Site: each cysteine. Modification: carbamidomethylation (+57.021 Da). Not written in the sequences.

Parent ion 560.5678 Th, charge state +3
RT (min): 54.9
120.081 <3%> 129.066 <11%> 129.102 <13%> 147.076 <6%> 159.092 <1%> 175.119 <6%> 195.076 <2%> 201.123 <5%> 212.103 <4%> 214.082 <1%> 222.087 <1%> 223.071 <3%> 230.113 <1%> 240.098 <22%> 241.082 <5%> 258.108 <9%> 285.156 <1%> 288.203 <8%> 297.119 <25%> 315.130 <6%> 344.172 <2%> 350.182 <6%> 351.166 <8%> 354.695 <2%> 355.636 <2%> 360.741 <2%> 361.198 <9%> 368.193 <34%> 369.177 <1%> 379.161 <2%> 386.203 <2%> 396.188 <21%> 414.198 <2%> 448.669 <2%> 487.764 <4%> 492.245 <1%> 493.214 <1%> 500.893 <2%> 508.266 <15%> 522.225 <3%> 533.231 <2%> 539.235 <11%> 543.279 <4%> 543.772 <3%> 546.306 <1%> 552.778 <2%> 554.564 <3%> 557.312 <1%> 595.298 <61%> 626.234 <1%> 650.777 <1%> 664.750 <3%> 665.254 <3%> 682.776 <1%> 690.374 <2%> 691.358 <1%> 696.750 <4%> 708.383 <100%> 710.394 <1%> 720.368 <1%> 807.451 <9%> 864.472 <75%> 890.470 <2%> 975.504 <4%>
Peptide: DSLLQDGEFSM[+15.9949]DLR with a calcium ion in place of two protons (+37.947 Da) (unlocalised)
Reliability: 35%
Fragment assignments:
120.081 <3%>[imm. F] 129.066 <11%>[n/a] 129.102 <13%>[n/a] 147.076 <6%>[n/a] 159.092 <1%>[n/a] 175.119 <6%>[y1] 195.076 <2%>[n/a] 201.123 <5%>[n/a] 212.103 <4%>[n/a] 214.082 <1%>[n/a] 222.087 <1%>[n/a] 223.071 <3%>[n/a] 230.113 <1%>[n/a] 240.098 <22%>[n/a] 241.082 <5%>[n/a] 258.108 <9%>[n/a] 285.156 <1%>[n/a] 288.203 <8%>[y2] 297.119 <25%>[n/a] 315.130 <6%>[n/a] 344.172 <2%>[n/a] 350.182 <6%>[n/a] 351.166 <8%>[n/a] 354.695 <2%>[n/a] 355.636 <2%>[n/a] 360.741 <2%>[n/a] 361.198 <9%>[n/a] 368.193 <34%>[n/a] 369.177 <1%>[n/a] 379.161 <2%>[n/a] 386.203 <2%>[y3-NH3] 396.188 <21%>[n/a] 414.198 <2%>[n/a] 448.669 <2%>[n/a] 487.764 <4%>[n/a] 492.245 <1%>[n/a] 493.214 <1%>[y12+++] 500.893 <2%>[n/a] 508.266 <15%>[n/a] 522.225 <3%>[y13+++] 533.231 <2%>[y4-NH3] 539.235 <11%>[p-CH4SO+++] 543.279 <4%>[n/a] 543.772 <3%>[n/a] 546.306 <1%>[n/a] 552.778 <2%>[n/a] 554.564 <3%>[p-H2O+++] 557.312 <1%>[n/a] 595.298 <61%>[n/a] 626.234 <1%>[y10++] 650.777 <1%>[y11-CH4SO++] 664.750 <3%>[n/a] 665.254 <3%>[n/a] 682.776 <1%>[y11++] 690.374 <2%>[n/a] 691.358 <1%>[n/a] 696.750 <4%>[n/a] 708.383 <100%>[n/a] 710.394 <1%>[n/a] 720.368 <1%>[y6-CH4SO] 807.451 <9%>[n/a] 864.472 <75%>[n/a] 890.470 <2%>[n/a] 975.504 <4%>[n/a]

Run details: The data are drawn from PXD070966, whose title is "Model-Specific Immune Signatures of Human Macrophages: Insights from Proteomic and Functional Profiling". The analysed material came from Homo sapiens. Sample conditions: material: PBMC-derived macrophages; treatment: untreated; time: 48 h; medium: RPMI-1640 with 5% human serum and M-CSF. Digested with trypsin. The fragmentation method was HCD, and the measurements were made on Orbitrap Exploris 480.